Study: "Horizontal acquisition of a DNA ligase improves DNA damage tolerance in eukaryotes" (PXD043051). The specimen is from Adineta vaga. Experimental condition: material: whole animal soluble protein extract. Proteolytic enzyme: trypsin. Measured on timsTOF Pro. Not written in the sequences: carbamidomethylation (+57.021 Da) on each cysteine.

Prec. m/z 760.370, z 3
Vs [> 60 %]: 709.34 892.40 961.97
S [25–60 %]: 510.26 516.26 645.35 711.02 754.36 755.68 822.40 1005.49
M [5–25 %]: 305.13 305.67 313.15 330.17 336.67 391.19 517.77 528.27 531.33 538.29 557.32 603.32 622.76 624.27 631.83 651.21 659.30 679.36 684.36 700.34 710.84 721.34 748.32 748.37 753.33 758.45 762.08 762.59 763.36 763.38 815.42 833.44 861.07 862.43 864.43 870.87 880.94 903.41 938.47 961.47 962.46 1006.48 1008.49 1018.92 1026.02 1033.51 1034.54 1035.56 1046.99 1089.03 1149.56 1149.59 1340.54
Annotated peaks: 645.35 y(5) | 700.34 y(11)-H2O^2 | 709.34 y(11)^2 | 754.36 precursor-H2O^3 | 758.45 y(6) | 763.36 b(6) | 815.42 y(13)^2 | 862.43 b(7) | 961.47 y(15)^2 | 1034.54 y(8) | 1149.59 y(9)
Peptide: NDKYELVHMDEFIDELLR - 90%
Mods: none | Calculated monoisotopic mass: 2278.0940 Da | Explained intensity: 22% | Cleavages seen: 8 of 17 | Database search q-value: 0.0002 | Precursor neutral mass: 2278.088 Da | Residues whose order the peaks leave open: N1-K3, Y4-E5, H8-M9, E11-F12, D14-R18